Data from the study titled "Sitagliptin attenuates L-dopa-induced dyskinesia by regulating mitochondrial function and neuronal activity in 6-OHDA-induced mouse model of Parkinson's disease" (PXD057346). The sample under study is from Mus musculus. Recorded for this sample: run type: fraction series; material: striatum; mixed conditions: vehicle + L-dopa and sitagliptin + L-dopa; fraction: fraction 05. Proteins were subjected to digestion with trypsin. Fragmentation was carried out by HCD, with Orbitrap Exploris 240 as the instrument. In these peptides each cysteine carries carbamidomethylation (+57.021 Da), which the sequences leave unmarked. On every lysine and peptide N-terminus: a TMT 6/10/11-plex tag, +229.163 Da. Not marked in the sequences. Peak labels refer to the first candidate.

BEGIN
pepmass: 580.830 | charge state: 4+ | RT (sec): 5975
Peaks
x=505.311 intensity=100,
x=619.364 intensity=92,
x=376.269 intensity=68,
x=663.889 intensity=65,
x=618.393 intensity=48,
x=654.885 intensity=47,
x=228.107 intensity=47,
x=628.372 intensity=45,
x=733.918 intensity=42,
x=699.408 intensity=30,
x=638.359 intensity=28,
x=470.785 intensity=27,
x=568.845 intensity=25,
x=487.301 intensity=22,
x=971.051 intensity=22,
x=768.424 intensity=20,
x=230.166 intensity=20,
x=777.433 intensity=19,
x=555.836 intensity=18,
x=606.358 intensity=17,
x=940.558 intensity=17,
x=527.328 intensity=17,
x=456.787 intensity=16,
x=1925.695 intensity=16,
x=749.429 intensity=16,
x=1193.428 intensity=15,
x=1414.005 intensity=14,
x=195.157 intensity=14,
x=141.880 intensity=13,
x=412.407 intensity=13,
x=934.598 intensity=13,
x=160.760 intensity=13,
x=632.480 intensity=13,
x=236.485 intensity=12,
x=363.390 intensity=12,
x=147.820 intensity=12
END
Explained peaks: 376.269 is y1 +K; 505.311 is y2 +E; 618.393 is y3 +L; 749.429 is y4 +M; 940.558 is b7; 470.785 is b7(2+); 527.328 is b8(2+) +L; 628.372 is b10(2+) +TT; 663.889 is b11(2+) +A; 699.408 is b12(2+) +A; 487.301 is y2-18; 568.845 is b9-18(2+); 619.364 is b10-18(2+); 654.885 is b11-18(2+); 733.918 is b13-18(2+); 777.433 is b14-18(2+); 230.166 is whole tag
Leading candidate: VRDGLGILTTAASSMLEK
ID confidence: 99%
Formula: C95[13C]8H180N24[15N]2O31S | Matched intensity: 68% | Bonds covered: 9 of 17 | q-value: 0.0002 | Source protein: Glutamate receptor ionotropic, NMDA 2A (Grin2a, P35436) | Location: 292-309